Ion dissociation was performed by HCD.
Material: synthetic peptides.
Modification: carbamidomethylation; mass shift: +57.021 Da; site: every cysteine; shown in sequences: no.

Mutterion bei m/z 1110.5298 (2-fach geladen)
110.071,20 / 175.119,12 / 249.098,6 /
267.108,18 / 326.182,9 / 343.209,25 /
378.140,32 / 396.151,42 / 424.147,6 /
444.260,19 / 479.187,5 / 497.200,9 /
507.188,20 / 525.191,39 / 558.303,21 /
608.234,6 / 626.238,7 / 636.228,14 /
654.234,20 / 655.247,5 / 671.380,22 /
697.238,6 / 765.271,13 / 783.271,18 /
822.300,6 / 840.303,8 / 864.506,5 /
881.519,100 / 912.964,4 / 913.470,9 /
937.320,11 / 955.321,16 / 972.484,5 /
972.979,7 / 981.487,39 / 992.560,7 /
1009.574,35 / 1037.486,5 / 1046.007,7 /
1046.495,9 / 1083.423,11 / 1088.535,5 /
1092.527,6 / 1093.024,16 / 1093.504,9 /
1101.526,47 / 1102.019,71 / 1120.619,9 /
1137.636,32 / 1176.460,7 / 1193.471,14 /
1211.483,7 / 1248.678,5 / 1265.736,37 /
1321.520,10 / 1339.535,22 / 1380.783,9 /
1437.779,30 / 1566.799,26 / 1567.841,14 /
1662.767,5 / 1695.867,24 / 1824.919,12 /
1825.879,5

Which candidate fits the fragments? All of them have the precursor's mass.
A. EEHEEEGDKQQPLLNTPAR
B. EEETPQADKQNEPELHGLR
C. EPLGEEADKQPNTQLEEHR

EEHEEEGDKQQPLLNTPAR, candidate A. Match counts for b and y ions: 27 for A, 3 for B and 2 for C.

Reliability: high, 99%
Peaks accounted for:
* 881.519 = y8
* 1102.019 = precursor-NH3(2+)
* 1101.526 = precursor-H2O(2+)
* 396.151 = b3
* 525.191 = b4
* 981.487 = y17(2+)
* 1265.736 = y11
* 1009.574 = y9
* 378.140 = b3-H2O
* 1137.636 = y10
* 1437.779 = y13
* 1566.799 = y14
* 343.209 = y3
* 1695.867 = y15
* 671.380 = y6
* 1339.535 = b11
* 558.303 = y5
* 654.234 = b5
* 507.188 = b4-H2O
* 110.071 = imm. H
* 444.260 = y4
* 783.271 = b6
* 267.108 = internal EH
* 955.321 = b8
* 636.228 = b5-H2O
* 1193.471 = b10-H2O
* 765.271 = b6-H2O
* 1824.919 = y16
* 175.119 = y1
* 937.320 = b8-H2O
* 1083.423 = b9
* 1321.520 = b11-H2O
* 1380.783 = y12
* 497.200 = a4
* 326.182 = y3-NH3
* 1120.619 = y10-NH3
* 913.470 = y16(2+) iso1
* 840.303 = b7
* 1211.483 = b10
* 972.979 = y17-NH3(2+)
* 992.560 = y9-NH3
* 1046.007 = y18(2+)
* 626.238 = a5
* 249.098 = internal EH-H2O
* 822.300 = b7-H2O
* 1037.486 = y18-NH3(2+)
* 1662.767 = b14
* 972.484 = y17-H2O(2+)
* 864.506 = y8-NH3
* 912.964 = y16(2+)